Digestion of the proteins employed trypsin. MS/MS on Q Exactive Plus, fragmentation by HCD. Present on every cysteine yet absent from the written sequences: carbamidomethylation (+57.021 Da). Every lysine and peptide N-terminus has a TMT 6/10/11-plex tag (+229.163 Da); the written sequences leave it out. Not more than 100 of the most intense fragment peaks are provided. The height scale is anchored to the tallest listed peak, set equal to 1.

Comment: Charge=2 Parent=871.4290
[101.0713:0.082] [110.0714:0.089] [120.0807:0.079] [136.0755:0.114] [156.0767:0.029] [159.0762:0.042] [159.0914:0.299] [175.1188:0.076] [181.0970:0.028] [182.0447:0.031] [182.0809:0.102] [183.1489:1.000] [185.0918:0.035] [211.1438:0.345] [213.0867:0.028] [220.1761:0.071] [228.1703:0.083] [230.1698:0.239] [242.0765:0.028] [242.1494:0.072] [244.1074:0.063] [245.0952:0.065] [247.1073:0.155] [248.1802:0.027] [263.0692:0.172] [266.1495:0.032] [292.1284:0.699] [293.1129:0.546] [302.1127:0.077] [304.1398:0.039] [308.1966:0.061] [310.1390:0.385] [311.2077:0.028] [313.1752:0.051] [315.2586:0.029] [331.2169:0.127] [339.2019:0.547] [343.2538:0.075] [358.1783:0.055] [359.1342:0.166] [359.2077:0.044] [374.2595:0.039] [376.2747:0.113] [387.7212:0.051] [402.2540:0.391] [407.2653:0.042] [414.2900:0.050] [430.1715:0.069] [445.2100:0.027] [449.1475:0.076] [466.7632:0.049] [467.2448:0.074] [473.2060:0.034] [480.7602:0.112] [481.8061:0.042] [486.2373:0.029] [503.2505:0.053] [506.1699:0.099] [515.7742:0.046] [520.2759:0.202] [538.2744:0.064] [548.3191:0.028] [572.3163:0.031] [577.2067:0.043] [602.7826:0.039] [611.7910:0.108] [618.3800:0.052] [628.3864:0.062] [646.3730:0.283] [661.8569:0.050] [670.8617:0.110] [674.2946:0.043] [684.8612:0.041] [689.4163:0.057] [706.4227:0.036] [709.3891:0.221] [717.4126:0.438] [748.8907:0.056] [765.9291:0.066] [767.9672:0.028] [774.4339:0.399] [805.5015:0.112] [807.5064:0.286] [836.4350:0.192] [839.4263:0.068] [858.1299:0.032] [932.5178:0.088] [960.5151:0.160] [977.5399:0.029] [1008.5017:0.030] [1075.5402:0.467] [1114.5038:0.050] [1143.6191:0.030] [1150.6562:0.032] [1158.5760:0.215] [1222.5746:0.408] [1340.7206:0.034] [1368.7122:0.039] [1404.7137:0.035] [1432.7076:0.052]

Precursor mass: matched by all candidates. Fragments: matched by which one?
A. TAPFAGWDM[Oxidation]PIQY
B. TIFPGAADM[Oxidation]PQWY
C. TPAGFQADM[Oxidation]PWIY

TAPFAGWDM[Oxidation]PIQY, labeled A.

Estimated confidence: very high, 99%
Peak identities:
292.1284  y2-H2O
339.2019  int. PIQ
293.1129  y2-NH3
1075.5402  b8
717.4126  b5
1222.5746  b9
774.4339  b6
402.2540  b2
310.1390  y2
159.0914  imm(W)
646.3730  b4
230.1698  intact tag
1158.5760  b9-CH4SO
520.2759  y4
359.1342  int. GWD
960.5151  b7
331.2169  b1
136.0755  imm(Y)
182.0809  y1
506.1699  int. GWDM[Oxidation]
932.5178  a7
101.0713  imm(Q)
120.0807  imm(F)
449.1475  int. WDM[Oxidation]
430.1715  int. AGWD
839.4263  precursor-CH4SO^2+
689.4163  a5
358.1783  int. M[Oxidation]PI
503.2505  y4-NH3
618.3800  a4
1432.7076  b11
674.2946  int. PFAGWD
374.2595  a2
1368.7122  b11-CH4SO
1404.7137  a11
473.2060  int. DM[Oxidation]PI
486.2373  int. M[Oxidation]PIQ